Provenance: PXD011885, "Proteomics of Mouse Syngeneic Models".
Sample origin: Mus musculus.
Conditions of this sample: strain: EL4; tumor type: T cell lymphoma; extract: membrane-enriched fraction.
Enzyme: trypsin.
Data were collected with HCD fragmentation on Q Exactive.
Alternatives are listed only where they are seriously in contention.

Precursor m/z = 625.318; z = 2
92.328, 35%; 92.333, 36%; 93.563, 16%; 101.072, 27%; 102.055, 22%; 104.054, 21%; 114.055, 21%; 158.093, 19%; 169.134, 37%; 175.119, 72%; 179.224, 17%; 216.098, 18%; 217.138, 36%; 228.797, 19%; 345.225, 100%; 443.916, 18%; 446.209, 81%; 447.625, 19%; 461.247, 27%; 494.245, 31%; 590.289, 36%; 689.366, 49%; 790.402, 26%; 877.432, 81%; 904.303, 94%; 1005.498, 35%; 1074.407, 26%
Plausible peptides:
1) LMQSTVESAQR [near certain]
Modified residues: none
Monoisotopic mass: 1248.6132 Da
Bonds covered: 7 of 10
From protein: C-1-tetrahydrofolate synthase, cytoplasmic (Mthfd1, Q922D8)
Protein positions: 283-293
Species: Mus musculus
Peptide ends: one end was not made by the enzyme
Order not fixed by the main ion series: L1-M2, S8-Q10
Peaks accounted for:
* 175.119 = y1 +R
* 461.247 = y4 +SAQ
* 590.289 = y5 +E
* 689.366 = y6 +V
* 790.402 = y7 +T
* 877.432 = y8 +S
* 1005.498 = y9 +Q
* 158.093 = y1-NH3
* 494.245 = y9-H2O 2+
* 217.138 = a2
* 216.098 = int(QS)
* 101.072 = imm. Q
* 102.055 = imm. E
* 104.054 = imm. M